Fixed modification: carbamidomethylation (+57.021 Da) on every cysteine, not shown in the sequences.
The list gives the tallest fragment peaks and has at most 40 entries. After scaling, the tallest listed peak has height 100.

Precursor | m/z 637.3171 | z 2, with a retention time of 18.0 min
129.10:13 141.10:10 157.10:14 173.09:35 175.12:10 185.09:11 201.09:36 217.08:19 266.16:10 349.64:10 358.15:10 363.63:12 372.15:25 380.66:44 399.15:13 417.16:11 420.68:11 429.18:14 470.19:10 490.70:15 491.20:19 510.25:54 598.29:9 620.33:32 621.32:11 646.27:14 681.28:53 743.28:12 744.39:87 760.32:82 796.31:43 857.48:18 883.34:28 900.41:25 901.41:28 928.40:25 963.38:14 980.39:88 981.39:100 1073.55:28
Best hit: AESELPENEKK
Conf.: likely, 65%
Also possible: none
Labelled peaks:
744.39  y6
857.48  y7
1073.55  y9
201.09  b2
417.16  b4
129.10  y1-H2O
399.15  b4-H2O
173.09  a2
470.19  internal PENE
598.29  internal PENEK

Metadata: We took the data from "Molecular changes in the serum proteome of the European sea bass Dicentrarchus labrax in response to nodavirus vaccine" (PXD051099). This sample is of Dicentrarchus labrax origin. Serum proteins run briefly into SDS-PAGE, excised as a single band, trypsin digested; peptides separated by reverse-phase nanoLC (Vanquish Neo) and analysed label-free on an Orbitrap Exploris 480. Conditions of this sample: material: blood serum. Enzyme used for proteolysis: trypsin. Which instrument? Orbitrap Exploris 480.